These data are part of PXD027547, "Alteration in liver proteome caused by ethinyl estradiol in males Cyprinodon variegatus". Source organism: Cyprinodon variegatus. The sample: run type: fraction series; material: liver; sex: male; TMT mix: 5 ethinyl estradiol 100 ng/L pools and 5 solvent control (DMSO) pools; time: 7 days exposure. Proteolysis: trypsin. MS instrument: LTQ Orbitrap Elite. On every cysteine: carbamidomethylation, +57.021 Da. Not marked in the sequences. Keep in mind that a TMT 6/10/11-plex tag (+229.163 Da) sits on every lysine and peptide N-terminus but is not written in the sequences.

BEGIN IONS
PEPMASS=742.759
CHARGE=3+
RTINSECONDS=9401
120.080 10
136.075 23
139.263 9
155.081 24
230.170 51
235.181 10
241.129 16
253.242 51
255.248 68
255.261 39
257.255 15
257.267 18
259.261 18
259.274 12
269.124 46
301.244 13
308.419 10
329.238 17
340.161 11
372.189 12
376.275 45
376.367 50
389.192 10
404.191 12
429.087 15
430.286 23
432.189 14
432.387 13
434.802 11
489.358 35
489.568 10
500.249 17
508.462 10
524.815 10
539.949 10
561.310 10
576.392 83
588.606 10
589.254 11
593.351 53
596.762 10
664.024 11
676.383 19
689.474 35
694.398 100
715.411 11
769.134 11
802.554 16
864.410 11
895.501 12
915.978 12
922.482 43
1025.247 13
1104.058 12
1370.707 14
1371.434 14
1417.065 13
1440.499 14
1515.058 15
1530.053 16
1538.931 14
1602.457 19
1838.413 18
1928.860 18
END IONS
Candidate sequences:
  VTYTPMAPGNYLISIK: 99%
PTMs: only the fixed ones
Elemental formula: C98[13C]8H170N20[15N]2O27S
Monoisotopic mass: 2225.2536 Da
Share of listed intensity explained: 45%
Bond coverage: 10 of 15
Taxon: Cyprinodon variegatus
Precursor neutral mass: 2225.255 Da
Peak labels:
m/z 136.075: imm(Y)
m/z 230.170: intact tag
m/z 269.124: PGN internal
m/z 301.244: a1
m/z 329.238: b1
m/z 340.161: APGN internal
m/z 376.275: y1
m/z 430.286: b2
m/z 432.189: PGNY internal
m/z 489.358: y2
m/z 576.392: y3
m/z 593.351: b3
m/z 676.383: b4-18
m/z 689.474: y4
m/z 694.398: b4
m/z 802.554: y5
m/z 922.482: b6